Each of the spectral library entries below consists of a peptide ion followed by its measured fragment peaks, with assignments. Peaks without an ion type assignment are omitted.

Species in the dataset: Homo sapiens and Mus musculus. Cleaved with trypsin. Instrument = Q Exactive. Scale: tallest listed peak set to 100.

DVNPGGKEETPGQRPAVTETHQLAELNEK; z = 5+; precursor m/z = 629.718
129.103: 7 [y1-H2O+],
130.086: 2 [y1-NH3+],
147.113: 4 [y1+],
169.097: 4 [internal PA],
187.108: 57 [a2+],
212.103: 3 [internal NP],
215.103: 16 [b2+],
239.114: 2 [internal TH],
258.146: 3 [y2-H2O+],
276.156: 3 [y2+],
329.146: 5 [b3+],
340.198: 3 [internal PGGK],
373.172: 2 [y3-NH3+],
390.201: 3 [y3+],
469.243: 2 [internal PGGKE],
503.282: 7 [y4+],
632.326: 4 [y5+],
703.362: 13 [y6+],
816.447: 17 [y7+],
926.496: 5 [y8-H2O+],
927.482: 4 [y8-NH3+],
944.506: 10 [y8+],
1081.567: 9 [y9+],
1165.585: 2 [y10-NH3+],
1182.614: 10 [y10+],
2118.096: 71 [y19+],
2219.142: 7 [y20+],
2348.182: 4 [y21+],
2459.221: 5 [y22-H2O+],
2477.217: 17 [y22+],
2719.360: 17 [y25+],
2799.395: 22 [y26-NH3+],
2816.415: 100 [y26+],
2913.446: 22 [y27-NH3+],
2930.469: 48 [y27+]
ID confidence: 0.99